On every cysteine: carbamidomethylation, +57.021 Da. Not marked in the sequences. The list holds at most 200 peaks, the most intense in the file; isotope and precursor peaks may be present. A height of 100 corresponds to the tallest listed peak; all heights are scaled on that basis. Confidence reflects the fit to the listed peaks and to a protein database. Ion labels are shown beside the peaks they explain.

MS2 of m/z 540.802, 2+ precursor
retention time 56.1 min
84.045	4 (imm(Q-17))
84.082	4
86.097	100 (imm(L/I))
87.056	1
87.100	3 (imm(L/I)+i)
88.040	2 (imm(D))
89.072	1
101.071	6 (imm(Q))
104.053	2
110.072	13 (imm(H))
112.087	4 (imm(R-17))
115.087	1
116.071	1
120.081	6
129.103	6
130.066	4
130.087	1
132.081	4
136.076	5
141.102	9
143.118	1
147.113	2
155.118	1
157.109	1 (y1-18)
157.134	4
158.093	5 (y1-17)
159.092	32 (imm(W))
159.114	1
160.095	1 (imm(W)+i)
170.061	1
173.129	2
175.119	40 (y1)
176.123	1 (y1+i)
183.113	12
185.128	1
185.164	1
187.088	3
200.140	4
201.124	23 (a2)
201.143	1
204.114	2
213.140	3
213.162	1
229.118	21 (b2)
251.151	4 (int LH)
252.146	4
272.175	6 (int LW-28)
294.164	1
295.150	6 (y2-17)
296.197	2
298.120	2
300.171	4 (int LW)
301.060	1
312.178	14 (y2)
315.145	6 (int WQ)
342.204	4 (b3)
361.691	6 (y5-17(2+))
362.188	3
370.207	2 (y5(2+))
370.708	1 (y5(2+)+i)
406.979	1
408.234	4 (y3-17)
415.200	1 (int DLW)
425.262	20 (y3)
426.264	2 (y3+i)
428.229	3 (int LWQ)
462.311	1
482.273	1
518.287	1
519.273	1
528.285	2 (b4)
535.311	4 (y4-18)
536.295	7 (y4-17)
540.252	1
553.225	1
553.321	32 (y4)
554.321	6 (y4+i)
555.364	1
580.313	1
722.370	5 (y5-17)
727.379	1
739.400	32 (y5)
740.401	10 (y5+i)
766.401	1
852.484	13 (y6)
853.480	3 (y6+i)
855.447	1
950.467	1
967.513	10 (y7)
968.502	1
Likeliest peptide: LDLWQLHR - 70% / IDLWQLHR - 30%
Mass alone cannot separate the I and L versions.
Precursor neutral mass: 1079.589 Da

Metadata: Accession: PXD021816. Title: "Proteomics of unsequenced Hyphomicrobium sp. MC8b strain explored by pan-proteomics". Sample: Hyphomicrobium sp. MC8b. Experimental condition: strain: MC8b; material: cells; medium: mineral minimal medium; time: exponential phase; genome: PRJEB40967. Protein cleavage by trypsin. The measurements were made on Q Exactive HF.